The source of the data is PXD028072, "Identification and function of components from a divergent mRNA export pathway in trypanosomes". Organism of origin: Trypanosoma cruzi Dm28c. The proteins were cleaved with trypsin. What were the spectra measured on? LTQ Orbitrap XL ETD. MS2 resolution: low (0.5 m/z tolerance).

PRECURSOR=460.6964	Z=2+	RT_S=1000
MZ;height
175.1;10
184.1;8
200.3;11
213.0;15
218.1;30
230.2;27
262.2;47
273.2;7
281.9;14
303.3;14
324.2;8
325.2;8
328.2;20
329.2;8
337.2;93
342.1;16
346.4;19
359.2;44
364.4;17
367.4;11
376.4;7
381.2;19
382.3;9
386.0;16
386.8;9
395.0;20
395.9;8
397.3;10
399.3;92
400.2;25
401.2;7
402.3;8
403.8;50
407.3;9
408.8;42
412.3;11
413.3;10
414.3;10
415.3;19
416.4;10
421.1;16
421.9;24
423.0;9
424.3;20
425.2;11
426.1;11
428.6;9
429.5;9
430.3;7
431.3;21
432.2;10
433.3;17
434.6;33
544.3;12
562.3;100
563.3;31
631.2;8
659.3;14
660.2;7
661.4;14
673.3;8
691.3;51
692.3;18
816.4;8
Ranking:
* NDEYHSR [99%]
Chemical formula: C37H53N13O15 | Mass error: -0.2 ppm | Explained intensity: 46% | Bonds covered: 6 of 6 | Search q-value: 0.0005 | Taxon: Trypanosoma cruzi | Observed mass: 919.378 Da | Stretches of unproven order: none
Explained peaks:
* 562.3 = y4
* 399.3 = y3
* 691.3 = y5
* 403.8 = y6 2+
* 262.2 = y2
* 359.2 = b3
* 563.3 = y4 iso1
* 230.2 = b2
* 400.2 = y3 iso1
* 346.4 = y5 2+
* 692.3 = y5 iso1
* 342.1 = b3-NH3
* 659.3 = b5
* 281.9 = y4 2+
* 544.3 = y4-H2O
* 175.1 = y1
* 673.3 = y5-H2O
* 631.2 = a5
* 660.2 = b5 iso1